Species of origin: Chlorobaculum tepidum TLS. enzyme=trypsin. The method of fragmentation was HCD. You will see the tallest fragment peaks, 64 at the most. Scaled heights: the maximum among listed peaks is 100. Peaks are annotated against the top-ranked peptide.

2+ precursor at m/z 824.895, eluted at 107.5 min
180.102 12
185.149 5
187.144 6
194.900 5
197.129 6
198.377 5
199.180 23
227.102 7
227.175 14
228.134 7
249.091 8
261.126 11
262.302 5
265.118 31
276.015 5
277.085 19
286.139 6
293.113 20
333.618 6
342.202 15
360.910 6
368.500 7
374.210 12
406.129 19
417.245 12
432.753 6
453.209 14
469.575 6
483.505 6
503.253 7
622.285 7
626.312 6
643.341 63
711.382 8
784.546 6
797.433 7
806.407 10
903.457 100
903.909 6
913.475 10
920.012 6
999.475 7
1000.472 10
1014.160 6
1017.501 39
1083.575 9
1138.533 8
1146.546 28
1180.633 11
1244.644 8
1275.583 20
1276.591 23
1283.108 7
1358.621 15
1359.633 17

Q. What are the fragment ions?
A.
y3	417.25
y5	643.34
y6	806.41
y7	903.46
y8	1017.50
y9	1146.55
y10	1275.58
b2	227.18
b3	374.21
b4	503.25
y5-NH3	626.31
y8-NH3	1000.47
y11-CH4SO	1358.62
a2	199.18
int PE	227.10
int M(+15.99)E-CO	249.09
int LM(+15.99)	261.13
int M(+15.99)E	277.09
int M(+15.99)EE	406.13
y10 13C	1276.59
y11-CH4SO 13C	1359.63

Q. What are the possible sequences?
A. ILM(+15.99)EENPYPELER, 0.99

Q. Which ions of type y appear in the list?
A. y3, y5, y6, y7, y8, y9 and y10.

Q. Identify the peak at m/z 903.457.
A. The peak at m/z 903.457 comes from y7, that is, the last 7 residues (PYPELER), charge 1+.

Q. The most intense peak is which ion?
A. m/z 903.457 = y7; the last 7 residues (PYPELER), charge 1+.